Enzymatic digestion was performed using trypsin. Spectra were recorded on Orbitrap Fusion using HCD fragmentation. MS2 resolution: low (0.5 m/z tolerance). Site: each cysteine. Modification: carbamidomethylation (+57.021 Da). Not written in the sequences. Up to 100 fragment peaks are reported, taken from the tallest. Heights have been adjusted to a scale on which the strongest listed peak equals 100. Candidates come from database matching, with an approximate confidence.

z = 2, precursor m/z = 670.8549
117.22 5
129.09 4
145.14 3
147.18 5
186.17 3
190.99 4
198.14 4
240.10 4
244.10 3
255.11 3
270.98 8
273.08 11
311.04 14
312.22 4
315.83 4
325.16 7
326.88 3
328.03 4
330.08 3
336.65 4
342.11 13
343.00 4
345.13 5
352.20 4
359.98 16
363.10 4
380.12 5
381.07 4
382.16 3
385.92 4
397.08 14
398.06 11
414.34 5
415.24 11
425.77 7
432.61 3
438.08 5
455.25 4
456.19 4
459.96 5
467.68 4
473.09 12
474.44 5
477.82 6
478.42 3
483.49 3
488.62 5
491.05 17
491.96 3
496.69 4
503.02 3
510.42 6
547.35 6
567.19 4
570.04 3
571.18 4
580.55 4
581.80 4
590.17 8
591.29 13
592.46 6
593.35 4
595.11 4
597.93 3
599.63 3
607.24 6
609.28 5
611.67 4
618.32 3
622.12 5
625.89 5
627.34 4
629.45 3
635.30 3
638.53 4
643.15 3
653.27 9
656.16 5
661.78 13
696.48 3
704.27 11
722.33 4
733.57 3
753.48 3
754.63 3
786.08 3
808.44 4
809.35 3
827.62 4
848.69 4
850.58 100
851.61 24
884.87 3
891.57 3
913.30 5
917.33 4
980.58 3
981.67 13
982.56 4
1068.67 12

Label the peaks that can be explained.
147.18 = y1 +K, 510.42 = y4 +HLI, 753.48 = y7 +AAT, 850.58 = y8 +P, 981.67 = y9 +M, 1068.67 = y10 +S, 145.14 = b2 +SG, 273.08 = b3 +Q, 359.98 = b4 +S, 491.05 = b5 +M, 255.11 = b3-H2O, 342.11 = b4-H2O, 473.09 = b5-H2O, 571.18 = b6-NH3, 661.78 = prec-H2O++, 491.96 = b5 13C, 851.61 = y8 13C, 982.56 = y9 13C

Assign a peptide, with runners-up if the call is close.
SGQSMPAATHLIK
Confidence in the match: very strong, 99%
Close rivals: none